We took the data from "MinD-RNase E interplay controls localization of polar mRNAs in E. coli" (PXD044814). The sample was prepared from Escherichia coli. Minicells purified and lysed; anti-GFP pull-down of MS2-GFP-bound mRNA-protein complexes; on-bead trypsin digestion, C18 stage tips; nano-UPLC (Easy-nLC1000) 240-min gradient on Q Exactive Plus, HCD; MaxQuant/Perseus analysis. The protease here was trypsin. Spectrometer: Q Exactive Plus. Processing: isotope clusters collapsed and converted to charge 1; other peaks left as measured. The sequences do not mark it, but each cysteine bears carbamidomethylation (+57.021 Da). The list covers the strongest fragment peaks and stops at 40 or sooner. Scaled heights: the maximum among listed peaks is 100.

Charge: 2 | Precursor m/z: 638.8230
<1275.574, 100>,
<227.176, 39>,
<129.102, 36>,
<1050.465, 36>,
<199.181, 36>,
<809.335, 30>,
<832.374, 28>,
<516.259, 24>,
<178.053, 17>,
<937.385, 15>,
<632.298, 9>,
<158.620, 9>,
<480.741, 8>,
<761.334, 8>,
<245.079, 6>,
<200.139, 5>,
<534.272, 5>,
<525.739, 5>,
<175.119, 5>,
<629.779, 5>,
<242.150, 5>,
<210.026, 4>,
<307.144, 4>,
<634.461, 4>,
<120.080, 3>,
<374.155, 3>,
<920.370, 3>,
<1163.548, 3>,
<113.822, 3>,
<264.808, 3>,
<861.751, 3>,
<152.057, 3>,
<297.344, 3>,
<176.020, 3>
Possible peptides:
  ILLQCDNLCK (99%)
Mods: only the fixed ones; Molecular formula: C53H93N15O17S2; Theoretical neutral mass: 1275.6315 Da; Precursor mass error: -0.1 ppm; Share of listed intensity explained: 50%; Source protein: Lipoprotein-releasing system ATP-binding protein LolD (lolD, Q8X8E3); Neutral mass: 1275.631 Da; Residues the ladder does not order: C5-D6, N7-L8, C9-K10
Assignments:
y2+ 307.144
y4+ 534.272
y6+ 809.335
y7+ 937.385
y8+ 1050.465
y8++ 525.739
y9+ 1163.548
b2+ 227.176
y1-H2O+ 129.102
y4-H2O+ 516.259
y7-NH3+ 920.370
a2+ 199.181